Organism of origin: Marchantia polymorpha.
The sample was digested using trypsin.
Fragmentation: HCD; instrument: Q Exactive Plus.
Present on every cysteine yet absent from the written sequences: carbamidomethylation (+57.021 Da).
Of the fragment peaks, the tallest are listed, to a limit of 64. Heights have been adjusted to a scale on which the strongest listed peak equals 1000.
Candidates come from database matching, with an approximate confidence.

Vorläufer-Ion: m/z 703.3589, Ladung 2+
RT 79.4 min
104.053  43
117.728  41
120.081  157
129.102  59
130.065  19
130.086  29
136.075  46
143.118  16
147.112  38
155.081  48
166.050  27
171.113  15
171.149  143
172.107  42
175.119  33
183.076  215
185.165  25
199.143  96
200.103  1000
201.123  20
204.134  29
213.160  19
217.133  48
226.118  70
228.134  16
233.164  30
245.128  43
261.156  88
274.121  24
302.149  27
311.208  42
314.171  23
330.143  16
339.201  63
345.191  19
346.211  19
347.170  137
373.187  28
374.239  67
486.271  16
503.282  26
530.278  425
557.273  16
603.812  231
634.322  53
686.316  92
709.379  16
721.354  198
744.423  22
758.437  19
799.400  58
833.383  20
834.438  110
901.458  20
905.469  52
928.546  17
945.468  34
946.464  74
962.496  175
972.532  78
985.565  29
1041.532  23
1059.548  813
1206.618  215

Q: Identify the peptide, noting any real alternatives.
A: AQFPGAISMEIGGK
Confidence in the match: confident

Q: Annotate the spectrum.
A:
104.053 → Imm-M
120.081 → Imm-F
129.102 → y1-18
130.086 → y1-17
143.118 → internal IG-28
147.112 → y1
155.081 → internal PG
171.113 → internal IG
172.107 → a2
183.076 → b2-17
200.103 → b2
201.123 → internal IS
204.134 → y2
217.133 → internal FP-28
226.118 → internal PGA
228.134 → internal IGG
245.128 → internal FP
261.156 → y3
302.149 → internal FPG
330.143 → b3-17
339.201 → internal PGAI
347.170 → b3
373.187 → internal QFP
374.239 → y4
503.282 → y5
530.278 → y11^2+
557.273 → internal PGAISM
603.812 → y12^2+
634.322 → y6
721.354 → y7
834.438 → y8
905.469 → y9
945.468 → y10-17
962.496 → y10
1041.532 → y11-18
1059.548 → y11
1206.618 → y12